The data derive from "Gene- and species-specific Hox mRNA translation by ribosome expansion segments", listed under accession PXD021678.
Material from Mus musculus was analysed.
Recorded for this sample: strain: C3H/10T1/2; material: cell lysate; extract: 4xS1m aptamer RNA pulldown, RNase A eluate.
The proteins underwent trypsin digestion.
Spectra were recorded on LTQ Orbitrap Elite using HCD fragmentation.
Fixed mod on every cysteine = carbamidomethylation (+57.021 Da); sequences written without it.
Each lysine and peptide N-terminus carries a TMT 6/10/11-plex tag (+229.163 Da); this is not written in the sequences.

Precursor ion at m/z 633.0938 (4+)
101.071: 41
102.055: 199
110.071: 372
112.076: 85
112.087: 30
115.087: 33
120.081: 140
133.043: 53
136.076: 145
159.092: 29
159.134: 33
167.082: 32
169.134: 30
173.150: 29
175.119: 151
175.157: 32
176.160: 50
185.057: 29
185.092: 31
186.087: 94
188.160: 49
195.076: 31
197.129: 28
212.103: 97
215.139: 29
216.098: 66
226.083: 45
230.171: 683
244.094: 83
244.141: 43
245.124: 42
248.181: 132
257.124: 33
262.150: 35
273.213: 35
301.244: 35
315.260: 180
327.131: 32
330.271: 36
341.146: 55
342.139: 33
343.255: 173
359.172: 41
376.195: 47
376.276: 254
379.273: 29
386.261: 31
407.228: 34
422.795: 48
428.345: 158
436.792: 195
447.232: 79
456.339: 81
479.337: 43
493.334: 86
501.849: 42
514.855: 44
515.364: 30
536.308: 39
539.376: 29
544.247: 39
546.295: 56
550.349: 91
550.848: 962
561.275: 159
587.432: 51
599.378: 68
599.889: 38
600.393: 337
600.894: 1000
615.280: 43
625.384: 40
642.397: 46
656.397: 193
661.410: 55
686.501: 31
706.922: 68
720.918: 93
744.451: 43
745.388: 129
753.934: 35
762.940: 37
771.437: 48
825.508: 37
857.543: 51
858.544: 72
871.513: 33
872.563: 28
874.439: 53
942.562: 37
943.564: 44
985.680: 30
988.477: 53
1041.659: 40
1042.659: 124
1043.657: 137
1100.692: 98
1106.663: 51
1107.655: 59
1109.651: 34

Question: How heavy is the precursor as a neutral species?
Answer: Multiplying (m/z − 1.00728) by 4 gives a neutral mass of 2528.346 Da.

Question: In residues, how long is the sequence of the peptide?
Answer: 18 residues long.

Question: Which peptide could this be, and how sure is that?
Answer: KVWLDPNETNEIANANSR, 99%

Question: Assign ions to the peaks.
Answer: imm(E) 102.055, imm(R-NH3) 112.087, imm(W) 159.092, y1 175.119, intact tag 230.171, y2-H2O 244.141, y2-NH3 245.124, internal ANA 257.124, y2 262.150, internal DPN 327.131, internal PNE 341.146, y3-NH3 359.172, y3 376.195, b3 2+ 436.792, y4 447.232, b4 2+ 493.334, y5-NH3 544.247, b5 2+ 550.848, y5 561.275, b1 587.432, b6 2+ 599.378, y6-NH3 615.280, b7 2+ 656.397, b2 686.501, b8 2+ 720.918, y7 745.388, b9-NH3 2+ 762.940, b9 2+ 771.437, y8 874.439, y9 988.477, b5 1100.692

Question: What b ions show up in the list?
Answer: b1, b2, b3, b4, b5, b6, b7, b8 and b9.

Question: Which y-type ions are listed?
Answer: y1, y2, y3, y4, y5, y7, y8 and y9.

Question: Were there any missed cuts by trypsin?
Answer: Number missed: 1, directly after K1.

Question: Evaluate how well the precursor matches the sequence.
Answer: +2.8 ppm, based on a calculated m/z of 633.0920.